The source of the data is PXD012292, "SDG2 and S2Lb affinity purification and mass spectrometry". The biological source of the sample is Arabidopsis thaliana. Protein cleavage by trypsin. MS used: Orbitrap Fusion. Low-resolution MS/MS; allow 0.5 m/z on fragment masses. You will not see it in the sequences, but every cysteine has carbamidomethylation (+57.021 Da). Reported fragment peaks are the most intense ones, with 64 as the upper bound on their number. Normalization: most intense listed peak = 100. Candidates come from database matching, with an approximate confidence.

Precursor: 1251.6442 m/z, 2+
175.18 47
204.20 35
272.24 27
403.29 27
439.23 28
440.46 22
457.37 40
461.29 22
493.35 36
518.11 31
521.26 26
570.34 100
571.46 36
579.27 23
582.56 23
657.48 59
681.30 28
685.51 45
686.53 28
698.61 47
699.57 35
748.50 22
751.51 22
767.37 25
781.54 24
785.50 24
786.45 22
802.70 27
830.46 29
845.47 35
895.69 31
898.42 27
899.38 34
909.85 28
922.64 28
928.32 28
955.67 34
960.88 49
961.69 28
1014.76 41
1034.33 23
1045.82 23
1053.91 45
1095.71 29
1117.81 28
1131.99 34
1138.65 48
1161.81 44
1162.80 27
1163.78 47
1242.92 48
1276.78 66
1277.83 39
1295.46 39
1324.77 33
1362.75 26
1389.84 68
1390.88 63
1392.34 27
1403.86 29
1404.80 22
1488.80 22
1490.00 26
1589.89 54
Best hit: SAINALDVETVIFDDELSPGQLR
Chance of being right: 0.98
Theoretical neutral mass: 2501.2649 Da | Precursor error: +3.6 ppm | Cleavages seen: 9 of 22 | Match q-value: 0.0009 | Precursor neutral mass: 2501.274 Da
Ion assignments: y1 (175.18) | y6 (657.48) | y8 (899.38) | y11 (1276.78) | y12 (1389.84) | y14 (1589.89) | y16^2+ (909.85) | b3 (272.24) | b5 (457.37) | b7 (685.51) | b5-H2O (439.23) | b8-NH3 (767.37) | b9-H2O (895.69) | b11-H2O (1095.71) | b6 or y5 (570.34) | y9 or b10 (1014.76) | y13 or b14 (1488.80) | parent-H2O^2+ (1242.92) | y11 M+1 (1277.83) | y12 M+1 (1390.88)